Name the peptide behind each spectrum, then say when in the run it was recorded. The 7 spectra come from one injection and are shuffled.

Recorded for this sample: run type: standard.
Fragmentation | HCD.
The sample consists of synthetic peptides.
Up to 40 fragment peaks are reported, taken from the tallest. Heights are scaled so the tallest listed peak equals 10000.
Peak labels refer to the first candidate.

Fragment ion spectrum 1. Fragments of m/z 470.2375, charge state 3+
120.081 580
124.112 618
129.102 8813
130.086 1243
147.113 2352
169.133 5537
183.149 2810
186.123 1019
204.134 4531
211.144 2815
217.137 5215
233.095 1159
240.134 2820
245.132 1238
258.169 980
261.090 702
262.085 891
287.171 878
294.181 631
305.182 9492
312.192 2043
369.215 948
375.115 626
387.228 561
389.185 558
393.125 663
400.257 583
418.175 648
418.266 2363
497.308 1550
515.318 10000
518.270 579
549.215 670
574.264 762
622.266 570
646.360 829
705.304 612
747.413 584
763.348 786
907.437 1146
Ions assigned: y1 (147.113); y2 (204.134); y3 (305.182); y4 (418.266); y5 (515.318); y6 (646.360); y7 (747.413); y8 (907.437); y9^2+ (518.270); b2 (245.132); b6 (763.348); y1-H2O (129.102); y1-NH3 (130.086); y2-H2O (186.123); y3-H2O (287.171); y4-H2O (400.257); y5-H2O (497.308); a2 (217.137); int(PL-CO) (183.149); int(PL) (211.144); int(TM) (233.095); int(ME) (261.090); int(C[+57.0215]T) (262.085); int(PLT-H2O) (294.181); int(PLT) (312.192); int(PLTG) (369.215); int(C[+57.0215]TM-H2O) (375.115); int(MEK) (389.185); int(C[+57.0215]TM) (393.125); int(EKC[+57.0215]) (418.175); int(MEKC[+57.0215]) (549.215)
Suggested sequence: IMEKC[+57.0215]TMPLTGK
Match confidence: almost certain
RT: 25.9 min

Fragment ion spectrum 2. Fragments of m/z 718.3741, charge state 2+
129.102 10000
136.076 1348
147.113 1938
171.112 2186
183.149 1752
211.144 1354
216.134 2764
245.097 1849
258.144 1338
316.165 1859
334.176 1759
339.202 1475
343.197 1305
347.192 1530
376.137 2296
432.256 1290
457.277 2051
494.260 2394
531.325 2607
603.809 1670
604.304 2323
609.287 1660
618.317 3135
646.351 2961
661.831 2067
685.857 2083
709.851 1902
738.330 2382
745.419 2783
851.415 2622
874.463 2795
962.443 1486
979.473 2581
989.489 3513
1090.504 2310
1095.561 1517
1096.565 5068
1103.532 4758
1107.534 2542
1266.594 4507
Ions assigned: y1 (147.113); y3 (347.192); y4 (494.260); y5 (609.287); y6 (738.330); y7 (851.415); y8 (979.473); y9 (1107.534); y10^2+ (618.317); y11^2+ (661.831); b4 (457.277); y1-H2O (129.102); y2-H2O (258.144); y8-NH3 (962.443); y9-NH3 (1090.504)
Suggested sequence: LSKQQIEDFAEK
Match confidence: almost certain
RT: 29.4 min

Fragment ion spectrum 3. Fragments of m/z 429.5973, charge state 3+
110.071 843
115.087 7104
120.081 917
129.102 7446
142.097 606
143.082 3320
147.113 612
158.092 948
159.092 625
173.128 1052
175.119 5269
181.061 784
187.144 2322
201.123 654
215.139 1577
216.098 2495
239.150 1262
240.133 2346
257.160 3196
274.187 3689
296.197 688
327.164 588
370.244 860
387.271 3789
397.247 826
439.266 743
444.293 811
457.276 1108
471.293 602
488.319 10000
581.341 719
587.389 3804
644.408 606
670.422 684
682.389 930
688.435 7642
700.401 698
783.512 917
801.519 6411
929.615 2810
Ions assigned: y1 (175.119); y2 (274.187); y3 (387.271); y4 (488.319); y5 (587.389); y6 (688.435); y7 (801.519); y8 (929.615); b2 (143.082); b7 (700.401); y1-NH3 (158.092); y2-NH3 (257.160); y3-NH3 (370.244); y4-NH3 (471.293); y6-H2O (670.422); y7-H2O (783.512); b6-H2O (581.341); b7-H2O (682.389); a2 (115.087); int(TV-CO) (173.128); int(LT-CO) (187.144); int(TV) (201.123); int(LT) (215.139); int(SQ) (216.098); int(SQKL) (457.276)
Suggested sequence: AASQKLTVTIVR
Match confidence: almost certain
RT: 28.7 min

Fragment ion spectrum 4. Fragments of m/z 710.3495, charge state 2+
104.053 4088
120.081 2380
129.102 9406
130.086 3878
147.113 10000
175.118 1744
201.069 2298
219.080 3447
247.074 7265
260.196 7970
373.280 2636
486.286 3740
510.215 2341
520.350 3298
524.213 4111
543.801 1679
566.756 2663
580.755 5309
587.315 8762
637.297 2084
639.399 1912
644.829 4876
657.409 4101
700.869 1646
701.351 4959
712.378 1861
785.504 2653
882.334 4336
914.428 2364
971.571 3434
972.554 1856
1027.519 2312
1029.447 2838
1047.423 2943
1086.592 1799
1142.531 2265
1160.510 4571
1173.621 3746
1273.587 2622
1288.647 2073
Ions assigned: y1 (147.113); y2 (260.196); y3 (373.280); y4 (520.350); y5 (657.409); y6 (785.504); y8 (971.571); y8^2+ (486.286); y9 (1086.592); y9^2+ (543.801); y10 (1173.621); y10^2+ (587.315); y11 (1288.647); y11^2+ (644.829); b2 (247.074); b9 (1047.423); b9^2+ (524.213); b10 (1160.510); b10^2+ (580.755); b11 (1273.587); b11^2+ (637.297); y1-H2O (129.102); y1-NH3 (130.086); b8-H2O (882.334); a2 (219.080); precursor-H2O^2+ (701.351); imm M (104.053); imm F (120.081)
Suggested sequence: MDSDGEKHFLIK
Match confidence: almost certain
RT: 25.8 min

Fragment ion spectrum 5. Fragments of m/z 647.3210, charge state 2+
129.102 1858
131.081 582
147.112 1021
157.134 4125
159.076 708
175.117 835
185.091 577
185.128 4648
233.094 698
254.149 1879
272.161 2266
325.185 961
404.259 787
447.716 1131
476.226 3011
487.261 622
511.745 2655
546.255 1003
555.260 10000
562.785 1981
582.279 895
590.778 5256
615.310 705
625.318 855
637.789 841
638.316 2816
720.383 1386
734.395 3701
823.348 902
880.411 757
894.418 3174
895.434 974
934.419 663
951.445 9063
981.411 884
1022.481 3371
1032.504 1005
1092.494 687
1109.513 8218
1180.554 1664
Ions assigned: y1 (147.112); y3 (404.259); y6 (734.395); y7 (894.418); y7^2+ (447.716); y8 (951.445); y8^2+ (476.226); y9 (1022.481); y9^2+ (511.745); y10 (1109.513); y10^2+ (555.260); y11 (1180.554); y11^2+ (590.778); b2 (185.128); b3 (272.161); y1-H2O (129.102); y8-NH3 (934.419); y10-NH3 (1092.494); y10-H2O^2+ (546.255); b3-H2O (254.149); b4-H2O (325.185); a2 (157.134); precursor-H2O^2+ (638.316); int(AS-CO) (131.081); int(AS) (159.076)
Suggested sequence: LASAGC[+57.0215]SGWTRK
Match confidence: almost certain
RT: 18.4 min

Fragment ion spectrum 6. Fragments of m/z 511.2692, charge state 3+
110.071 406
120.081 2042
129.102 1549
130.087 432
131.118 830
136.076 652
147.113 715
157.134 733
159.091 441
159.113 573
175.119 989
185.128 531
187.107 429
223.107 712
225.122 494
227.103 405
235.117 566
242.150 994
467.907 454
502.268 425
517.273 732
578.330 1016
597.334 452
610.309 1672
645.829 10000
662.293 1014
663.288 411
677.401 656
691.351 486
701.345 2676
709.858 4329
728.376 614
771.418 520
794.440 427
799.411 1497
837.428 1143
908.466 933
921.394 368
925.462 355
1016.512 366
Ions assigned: y1 (175.119); y6 (691.351); y8^2+ (517.273); y9^2+ (610.309); y10^2+ (645.829); y11^2+ (709.858); b2 (242.150); y8-NH3 (1016.512); y11-NH3^2+ (701.345); b2-NH3 (225.122); imm W (159.091)
Suggested sequence: IQAWWRGTMVQR
Match confidence: almost certain
RT: 36.1 min

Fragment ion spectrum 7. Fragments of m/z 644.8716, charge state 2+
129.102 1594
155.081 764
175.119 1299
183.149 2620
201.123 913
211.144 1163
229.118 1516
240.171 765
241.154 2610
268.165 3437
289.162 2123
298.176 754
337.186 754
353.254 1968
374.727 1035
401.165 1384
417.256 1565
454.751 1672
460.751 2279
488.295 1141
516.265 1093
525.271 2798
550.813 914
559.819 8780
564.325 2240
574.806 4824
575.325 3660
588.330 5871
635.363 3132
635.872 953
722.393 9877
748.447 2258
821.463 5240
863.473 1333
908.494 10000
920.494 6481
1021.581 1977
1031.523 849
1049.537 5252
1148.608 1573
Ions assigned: y1 (175.119); y2 (289.162); y3 (417.256); y4 (488.295); y5 (575.325); y6 (722.393); y7 (821.463); y8 (908.494); y8^2+ (454.751); y9 (1021.581); y10^2+ (559.819); y11^2+ (588.330); b3 (268.165); y10-H2O^2+ (550.813); a3 (240.171); precursor-H2O^2+ (635.872); int(GP) (155.081); int(PL-CO) (183.149); int(LS) (201.123); int(PL) (211.144); int(PLS) (298.176)
Suggested sequence: LGPLSVFSAKNR
Match confidence: almost certain
RT: 37.7 min